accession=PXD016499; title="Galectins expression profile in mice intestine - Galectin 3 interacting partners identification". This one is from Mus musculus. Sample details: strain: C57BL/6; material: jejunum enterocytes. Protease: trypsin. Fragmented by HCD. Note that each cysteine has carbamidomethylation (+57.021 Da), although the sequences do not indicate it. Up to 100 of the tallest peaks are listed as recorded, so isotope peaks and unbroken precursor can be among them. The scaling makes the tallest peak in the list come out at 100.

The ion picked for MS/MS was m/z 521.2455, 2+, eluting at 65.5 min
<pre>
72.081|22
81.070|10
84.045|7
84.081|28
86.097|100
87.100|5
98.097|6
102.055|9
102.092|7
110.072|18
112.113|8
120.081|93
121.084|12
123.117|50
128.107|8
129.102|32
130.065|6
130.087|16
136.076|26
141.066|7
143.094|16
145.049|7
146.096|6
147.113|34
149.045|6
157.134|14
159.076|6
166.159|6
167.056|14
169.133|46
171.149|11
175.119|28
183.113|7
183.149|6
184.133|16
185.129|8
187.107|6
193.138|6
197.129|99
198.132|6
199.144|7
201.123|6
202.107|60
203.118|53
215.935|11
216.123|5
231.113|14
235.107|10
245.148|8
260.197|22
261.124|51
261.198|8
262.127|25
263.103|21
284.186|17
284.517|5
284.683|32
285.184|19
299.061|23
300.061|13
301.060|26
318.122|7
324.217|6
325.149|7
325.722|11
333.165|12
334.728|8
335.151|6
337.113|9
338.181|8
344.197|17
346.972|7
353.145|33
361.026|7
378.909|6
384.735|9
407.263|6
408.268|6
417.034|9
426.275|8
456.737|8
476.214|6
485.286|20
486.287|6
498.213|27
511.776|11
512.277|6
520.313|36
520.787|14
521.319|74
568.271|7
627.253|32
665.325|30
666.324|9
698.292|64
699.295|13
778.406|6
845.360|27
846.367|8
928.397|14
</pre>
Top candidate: (+26.02)-LGFAEYCR (confidence 55%)
Neutral mass: 1040.476 Da
Marked peaks:
- 84.05: imm(E-H2O)
- 86.10: imm(L/I)
- 87.10: imm(L/I) M+1
- 102.06: imm(E)
- 112.11: a1
- 120.08: imm(F)
- 121.08: imm(F) M+1
- 136.08: imm(Y)
- 169.13: a2
- 175.12: y1
- 197.13: b2
- 198.13: b2 M+1
- 318.12: y2-NH3
- 335.15: y2
- 344.20: b3
- 498.21: y3
- 627.25: y4
- 698.29: y5
- 699.30: y5 M+1
- 845.36: y6
- 846.37: y6 M+1